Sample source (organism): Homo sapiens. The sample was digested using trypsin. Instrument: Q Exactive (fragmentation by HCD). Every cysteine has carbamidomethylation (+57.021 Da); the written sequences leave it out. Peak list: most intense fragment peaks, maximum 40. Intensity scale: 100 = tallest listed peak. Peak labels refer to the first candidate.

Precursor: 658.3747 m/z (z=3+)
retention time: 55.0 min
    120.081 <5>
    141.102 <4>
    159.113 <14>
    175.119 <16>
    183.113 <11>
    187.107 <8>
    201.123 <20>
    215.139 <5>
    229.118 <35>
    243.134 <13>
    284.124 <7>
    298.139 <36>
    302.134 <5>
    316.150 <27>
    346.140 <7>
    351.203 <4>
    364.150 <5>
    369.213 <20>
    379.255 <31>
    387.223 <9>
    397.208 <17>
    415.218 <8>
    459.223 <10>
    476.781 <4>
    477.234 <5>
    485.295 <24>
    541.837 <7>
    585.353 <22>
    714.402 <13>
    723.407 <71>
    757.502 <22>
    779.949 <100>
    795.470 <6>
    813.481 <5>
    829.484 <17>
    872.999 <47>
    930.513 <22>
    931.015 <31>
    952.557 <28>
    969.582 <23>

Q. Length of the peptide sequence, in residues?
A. Peptide length = 17 residues.

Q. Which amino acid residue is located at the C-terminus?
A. Arginine (R)

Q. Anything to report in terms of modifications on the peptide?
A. No, nothing to report.

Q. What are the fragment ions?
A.
immonium F 120.081
int SV-CO 159.113
y1 175.119
int SV 187.107
a2 201.123
int IE-CO 215.139
b2 229.118
int IE 243.134
int DSV-H2O 284.124
b3-H2O 298.139
int DSV 302.134
b3 316.150
int EFS-H2O 346.140
int EFS 364.150
y6^2+ 379.255
a4 387.223
b4-H2O 397.208
b4 415.218
y8-NH3^2+ 476.781
int IEFS 477.234
y8^2+ 485.295
y9^2+ 541.837
y10^2+ 585.353
y12-H2O^2+ 714.402
y12^2+ 723.407
y6 757.502
y13^2+ 779.949
y14^2+ 829.484
y15^2+ 872.999
y16^2+ 930.513
y16^2+ M+1 931.015
y8-NH3 952.557
y8 969.582

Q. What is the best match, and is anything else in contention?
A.
1) LDSVIEFSIPDSLLIRR (0.99)

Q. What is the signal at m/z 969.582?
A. The identity of the m/z 969.582 peak is y8: the last 8 residues (PDSLLIRR), charge 1+.

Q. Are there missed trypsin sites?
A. The count is 1, after R16.

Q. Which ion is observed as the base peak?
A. The ion y13^2+ accounts for m/z 779.949: the last 13 residues (IEFSIPDSLLIRR), charge 2+.

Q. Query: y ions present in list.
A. y1, y6, y8, y9, y10, y12, y13, y14, y15 and y16.